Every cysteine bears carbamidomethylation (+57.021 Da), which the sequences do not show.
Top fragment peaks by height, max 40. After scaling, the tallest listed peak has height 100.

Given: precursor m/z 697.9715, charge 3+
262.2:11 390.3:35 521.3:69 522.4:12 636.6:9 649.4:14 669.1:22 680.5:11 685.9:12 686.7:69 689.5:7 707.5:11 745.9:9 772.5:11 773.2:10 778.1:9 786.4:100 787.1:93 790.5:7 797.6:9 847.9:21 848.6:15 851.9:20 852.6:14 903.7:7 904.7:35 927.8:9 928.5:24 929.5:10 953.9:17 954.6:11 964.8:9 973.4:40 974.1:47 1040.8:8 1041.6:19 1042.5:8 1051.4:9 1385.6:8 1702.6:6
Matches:
1. APVIDDDAMIDDNWMKDQ (prob. 90%)
Precursor mass error: +0.1 ppm; Bond coverage: 8 of 17; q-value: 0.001; Residues the ladder does not order: A1-M9
Fragment matches: 262.2 is y2 | 390.3 is y3 | 521.3 is y4 | 522.4 is y4 13C | 636.6 is b12²⁺ | 689.5 is y5-H2O | 707.5 is y5 | 786.4 is b14²⁺ | 851.9 is b15²⁺ | 903.7 is y15-H2O²⁺ | 928.5 is b9 | 929.5 is b9 13C | 964.8 is b17-H2O²⁺ | 973.4 is b17²⁺ | 1041.6 is b10 | 1042.5 is b10 13C | 1385.6 is b13 | 1702.6 is b15

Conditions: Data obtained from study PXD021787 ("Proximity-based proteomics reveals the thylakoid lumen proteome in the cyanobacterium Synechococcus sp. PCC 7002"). Species in the dataset: Synechococcus sp. and Picosynechococcus sp. PCC 7002. In vivo biotin-phenol/H2O2 labelling, bead-beating lysis in RIPA buffer, streptavidin bead enrichment, on-bead trypsin digestion, STAGE-tip desalting; nanoLC on BEH C18 with a 160 min gradient, Q Exactive HF-X top-12 DDA; MaxQuant LFQ. The sample was digested using trypsin. Instrument | Q Exactive HF-X. Fragment masses are of low resolution, good to about 0.5 m/z.